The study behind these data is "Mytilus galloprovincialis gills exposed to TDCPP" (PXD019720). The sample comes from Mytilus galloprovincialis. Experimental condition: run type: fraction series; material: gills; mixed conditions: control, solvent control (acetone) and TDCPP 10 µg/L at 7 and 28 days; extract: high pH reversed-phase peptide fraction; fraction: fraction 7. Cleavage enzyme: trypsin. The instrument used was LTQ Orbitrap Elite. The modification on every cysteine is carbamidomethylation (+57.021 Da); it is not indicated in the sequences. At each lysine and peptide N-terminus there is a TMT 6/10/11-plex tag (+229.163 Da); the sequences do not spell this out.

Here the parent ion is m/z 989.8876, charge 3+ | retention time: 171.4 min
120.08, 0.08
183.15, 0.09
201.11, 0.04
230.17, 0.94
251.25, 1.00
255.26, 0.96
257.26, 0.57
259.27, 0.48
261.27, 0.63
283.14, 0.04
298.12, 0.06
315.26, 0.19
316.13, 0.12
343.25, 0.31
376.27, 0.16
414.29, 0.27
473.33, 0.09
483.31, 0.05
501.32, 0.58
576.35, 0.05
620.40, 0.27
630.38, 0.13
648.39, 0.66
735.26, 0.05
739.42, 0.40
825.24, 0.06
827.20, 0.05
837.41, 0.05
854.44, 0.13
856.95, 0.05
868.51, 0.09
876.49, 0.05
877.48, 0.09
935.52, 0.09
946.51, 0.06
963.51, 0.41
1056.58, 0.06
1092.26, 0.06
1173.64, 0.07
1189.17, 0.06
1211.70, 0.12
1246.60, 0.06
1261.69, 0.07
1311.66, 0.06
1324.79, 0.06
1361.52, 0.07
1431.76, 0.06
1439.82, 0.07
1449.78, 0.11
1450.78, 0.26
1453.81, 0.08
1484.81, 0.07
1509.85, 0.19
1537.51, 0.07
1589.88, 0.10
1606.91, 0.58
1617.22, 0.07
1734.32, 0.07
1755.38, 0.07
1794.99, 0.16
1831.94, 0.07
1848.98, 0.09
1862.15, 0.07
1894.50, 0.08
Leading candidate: IASFPMSPISTPANLKDYAEK
Posterior probability: 99%
Molecular formula: C127[13C]12H222N27[15N]3O38S
Theoretical neutral mass: 2966.6396 Da
Precursor mass error: +0.5 ppm
Cleavages seen: 15 of 20
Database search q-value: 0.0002
Measured neutral mass: 2966.641 Da
Order not fixed by the main ion series: P5-M6, P8-I9, S10-T11, A13-N14, A19-E20
Labelled peaks: imm. F 120.08; tag ion 230.17; internal PAN 283.14; internal PMS-H2O 298.12; a1 315.26; internal PMS 316.13; b1 343.25; y1 376.27; b2 414.29; a3 473.33; b3-H2O 483.31; b3 501.32; y3 576.35; a4 620.40; b4-H2O 630.38; b4 648.39; y4 739.42; y5-NH3 837.41; y5 854.44; internal PANLKD 868.51; b6 876.49; a7 935.52; b7 963.51; y6 1211.70; y7 1324.79; y9 1509.85; y10-NH3 1589.88; y10 1606.91; y12 1794.99